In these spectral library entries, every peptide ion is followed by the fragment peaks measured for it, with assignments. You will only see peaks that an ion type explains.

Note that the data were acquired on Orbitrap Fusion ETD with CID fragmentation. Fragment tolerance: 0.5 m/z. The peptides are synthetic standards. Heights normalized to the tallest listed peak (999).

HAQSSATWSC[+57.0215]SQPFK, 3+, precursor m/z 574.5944
333.06 152 <b7-H2O++>
391.15 451 <y3>
392.22 100 <y3 13C>
426.27 242 <b8-H2O++>
435.42 114 <b8++>
478.55 169 <b9++>
519.30 118 <y4>
520.28 163 <y8++>
549.67 103 <b10-H2O++>
568.50 366 <p-H2O+++>
582.18 57 <b6>
602.30 64 <b11++>
606.24 108 <y5 or y10++>
657.19 116 <b12-H2O++>
665.23 83 <b7-H2O>
666.44 425 <b12++>
683.29 129 <b7>
766.27 193 <y6>
767.36 79 <y6 13C>
779.46 178 <b14-H2O++>
788.54 999 <b14++>
853.35 218 <y7>
854.34 118 <y7 13C>
869.38 95 <b8>
Confidence in the match: secure, 99%

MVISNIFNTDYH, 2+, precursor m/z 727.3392
434.11 137 <y3>
535.33 250 <y4>
612.28 254 <y10++>
641.40 251 <b6-NH3>
642.35 128 <b6-NH3 13C>
649.21 287 <y5>
658.33 284 <b6>
718.14 999 <p-H2O++>
779.36 97 <y6-NH3>
796.31 698 <y6>
797.34 104 <y6 13C>
909.39 170 <y7>
1023.36 128 <y8>
1110.45 354 <y9>
1223.50 204 <y10>
Confidence in the match: probable, 90%

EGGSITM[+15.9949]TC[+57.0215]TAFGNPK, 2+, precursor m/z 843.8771
244.16 61 <y2>
313.10 64 <b4-H2O>
358.15 65 <y3>
398.15 84 <y4-NH3>
415.23 244 <y4>
426.15 105 <b5-H2O>
527.21 167 <b6-H2O>
562.28 383 <y5>
563.24 54 <y5 13C>
613.35 84 <y11-H2O++>
622.36 133 <y11++>
633.32 185 <y6>
634.38 42 <y6 13C>
674.24 102 <b7-H2O>
678.94 86 <y12++>
722.33 45 <y13++>
734.35 228 <y7>
735.33 51 <y7 13C>
750.78 61 <y14++>
775.32 138 <b8-H2O>
834.71 200 <p-H2O++>
894.36 331 <y8>
895.34 72 <y8 13C>
935.31 42 <b9-H2O>
995.38 599 <y9>
996.37 171 <y9 13C>
1107.33 108 <b11-H2O>
1124.41 54 <y10-H2O>
1125.46 98 <b11>
1142.41 432 <y10>
1143.39 131 <y10 13C>
1225.48 74 <y11-H2O>
1243.49 999 <y11>
1244.46 296 <y11 13C>
1254.44 145 <b12-H2O>
1255.42 49 <b12-H2O 13C>
1272.44 65 <b12>
1311.51 42 <b13-H2O>
1356.60 61 <y12>
1425.50 61 <b14-H2O>
1443.54 153 <b14 or y13>
Confidence in the match: secure, 99%

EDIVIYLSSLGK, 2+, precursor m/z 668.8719
358.22 275 <b3>
404.22 209 <y4>
439.17 282 <b4-H2O>
457.20 196 <b4>
491.25 253 <y5>
542.29 102 <a5>
552.32 312 <b5-H2O>
570.31 204 <b5>
604.44 358 <y6>
605.26 97 <y6 13C>
659.57 576 <p-H2O++>
715.31 204 <b6-H2O>
716.20 123 <b6-H2O 13C>
767.35 870 <y7>
768.31 125 <y7 13C>
846.42 142 <b7>
880.57 999 <y8>
881.42 111 <y8 13C>
933.41 132 <b8>
979.59 244 <y9>
Confidence in the match: secure, 99%

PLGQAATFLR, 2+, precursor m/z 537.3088
183.13 194 <a2>
211.11 149 <b2>
268.11 68 <b3>
288.18 35 <y2>
368.12 65 <a4>
396.21 155 <b4>
435.20 77 <y3>
450.23 77 <b5-NH3>
467.18 139 <b5>
510.29 46 <a6>
519.28 281 <y4-NH3>
528.45 498 <p-H2O++>
607.30 400 <y5>
608.28 76 <y5 13C>
678.33 405 <y6>
679.34 86 <y6 13C>
806.41 113 <y7>
846.44 44 <y8-NH3>
863.44 999 <y8>
864.40 255 <y8 13C>
976.47 119 <y9>
977.49 41 <y9 13C>
Confidence in the match: secure, 99%